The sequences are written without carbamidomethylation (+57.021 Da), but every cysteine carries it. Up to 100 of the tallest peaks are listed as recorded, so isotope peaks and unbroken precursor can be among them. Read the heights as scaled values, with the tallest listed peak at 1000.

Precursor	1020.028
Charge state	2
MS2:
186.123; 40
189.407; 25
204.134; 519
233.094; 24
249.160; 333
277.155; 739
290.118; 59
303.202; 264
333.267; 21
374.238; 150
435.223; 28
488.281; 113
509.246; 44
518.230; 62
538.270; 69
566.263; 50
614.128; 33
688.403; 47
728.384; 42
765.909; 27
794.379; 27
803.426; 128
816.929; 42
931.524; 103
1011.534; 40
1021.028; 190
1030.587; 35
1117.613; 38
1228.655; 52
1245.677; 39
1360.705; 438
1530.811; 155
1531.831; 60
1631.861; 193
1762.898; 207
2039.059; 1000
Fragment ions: 204.134: y2 +GK; 303.202: y3 +V; 374.238: y4 +A; 488.281: y5 +N; 688.403: y7 +TV; 803.426: y8 +D; 931.524: y9 +K; 1030.587: y10 +V; 1117.613: y11 +S; 1245.677: y12 +Q; 1360.705: y13 +D; 1530.811: y15 +GI; 765.909: y15^2+; 1631.861: y16 +T; 1762.898: y17 +M; 277.155: b2 +IY; 509.246: b4 +MT; 566.263: b5 +G; 794.379: b7 +ID; 186.123: y2-18; 1228.655: y12-17; 249.160: a2; 538.270: a5; 2039.059: parent; 233.094: MT internal; 290.118: MTG internal
Leading candidate: IYMTGIDQSVKDTVNAVGK
ID confidence: confident, 99%
Modified residues: none
Chemical formula: C88H147N23O30S
Matched intensity: 90%
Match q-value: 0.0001
Neutral mass: 2038.041 Da
Order not fixed by the main ion series: I1-Y2, T13-V14, G18-K19

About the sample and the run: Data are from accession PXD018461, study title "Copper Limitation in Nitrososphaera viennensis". organism=Nitrososphaera viennensis EN76. Conditions of this sample: strain: EN76; material: cells; treatment: copper limitation (TETA chelator); time: 13 days; extract: TRIzol protein extract. The enzyme used for digestion was trypsin. Data were collected on Q Exactive Plus. Multiply charged fragments may be listed at their singly charged m/z, since the data were charge-deconvoluted.